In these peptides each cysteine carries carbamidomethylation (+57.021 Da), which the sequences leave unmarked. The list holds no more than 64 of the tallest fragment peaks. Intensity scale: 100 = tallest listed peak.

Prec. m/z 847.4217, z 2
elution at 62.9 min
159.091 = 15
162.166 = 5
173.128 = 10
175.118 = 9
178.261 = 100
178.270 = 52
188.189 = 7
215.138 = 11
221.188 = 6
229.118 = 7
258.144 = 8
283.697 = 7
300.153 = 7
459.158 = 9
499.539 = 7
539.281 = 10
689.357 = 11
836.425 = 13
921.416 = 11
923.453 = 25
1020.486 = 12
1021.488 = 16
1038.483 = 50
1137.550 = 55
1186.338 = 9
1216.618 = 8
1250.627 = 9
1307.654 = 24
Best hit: VGTEGLVDSFSQGLER - 99%
Calculated mass: 1692.8319 Da
Error: -1.8 ppm
Backbone bonds with an ion: 9 of 15
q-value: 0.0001
From protein: Protein phosphatase 6 regulatory subunit 2 (PPP6R2, A0A2I3NCV9)
Location: 281-296
Neutral mass: 1692.829 Da
Ion assignments: y1 = 175.118 | b3 = 258.144 | internal-EGL = 300.153 | b6-H2O = 539.281 | y6 = 689.357 | y7 = 836.425 | y8 = 923.453 | y9 = 1038.483 | y10 = 1137.550 | y11 = 1250.627 | y12 = 1307.654

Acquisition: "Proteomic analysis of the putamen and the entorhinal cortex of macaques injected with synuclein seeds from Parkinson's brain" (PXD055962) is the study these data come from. Baboons were injected in the striatum with small or large alpha-synuclein proteopathic seeds purified from Parkinson's disease brains to study prion-like spreading in primates. Proteomics of the putamen (local) and entorhinal cortex (distant) was performed to assess temporal and spatial responses to seed injection. The sample: organism: Papio (baboon). Proteins were digested with trypsin. Acquisition details: instrument Orbitrap Fusion Lumos, fragmentation HCD.